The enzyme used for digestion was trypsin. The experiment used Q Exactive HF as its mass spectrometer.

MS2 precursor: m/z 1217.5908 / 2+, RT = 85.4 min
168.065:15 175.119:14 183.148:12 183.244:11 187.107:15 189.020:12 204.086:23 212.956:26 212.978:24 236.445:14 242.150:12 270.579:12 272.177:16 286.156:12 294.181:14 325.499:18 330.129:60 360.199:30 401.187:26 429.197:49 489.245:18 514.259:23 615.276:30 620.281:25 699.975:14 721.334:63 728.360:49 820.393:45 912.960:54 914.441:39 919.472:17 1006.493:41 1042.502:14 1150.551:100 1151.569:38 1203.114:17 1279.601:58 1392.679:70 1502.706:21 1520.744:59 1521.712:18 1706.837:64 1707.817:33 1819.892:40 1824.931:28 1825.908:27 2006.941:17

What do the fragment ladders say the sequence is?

The 2+ precursor ion, m/z 1217.5908, has neutral mass 2433.167 Da.

y ladder from the C-terminus, baseline water + proton = 19.018:
y1 175.119: +156.101 = R
y3 360.199: +185.080 = a mass that would fit A + N, or G + Q
y4 489.245: +129.046 = E
y5 620.281: +131.036 = M
y6 721.334: +101.053 = T
y7 820.393: +99.059 = V
y8 919.472: +99.079 = V
y9 1006.493: +87.021 = S
y11 1150.551: +144.058 = a mass that would fit G + S
y12 1279.601: +129.050 = E
y13 1392.679: +113.078 = L/I
y14 1520.744: +128.065 = Q
y15 1706.837: +186.093 = W
Difference between MH+ and the last y ion: 727.34 = a gap, not read here

b series from the N-terminal end, starting value H+ (1.007):
b(n) 330.129: +329.122 = a gap, not read here
b(n) 429.197: +99.068 = V
b(n) 615.276: +186.079 = W
b(n) 728.360: +113.084 = L/I
b(n) 914.441: +186.081 = W
b(n) 1042.502: +128.061 = Q

These singly charged ions give only part of the sequence: <gap 329.122>VWLWQLE<gap 144.058>SVVTME<gap 185.080>R. Read L as L or I.

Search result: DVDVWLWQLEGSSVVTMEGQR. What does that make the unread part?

- DVD: calculated 329.122, observed 329.122
- GS: calculated 144.053, observed 144.058
- GQ: calculated 185.080, observed 185.080
The peptide's calculated mass is 2433.163 Da.

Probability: 99%
Marked peaks: {"y1": 175.119, "y3": 360.199, "y4": 489.245, "y5": 620.281, "y6": 721.334, "y7": 820.393, "y8": 919.472, "y9": 1006.493, "y11": 1150.551, "y12": 1279.601, "y13": 1392.679, "y14": 1520.744, "y15": 1706.837, "y16": 1819.892, "b3": 330.129, "b4": 429.197, "b5": 615.276, "b6": 728.360, "b7": 914.441, "b8": 1042.502, "y2-NH3": 286.156, "y14-H2O": 1502.706, "y20-NH3 2+": 1151.569, "a2": 187.107, "internal-QL": 242.150}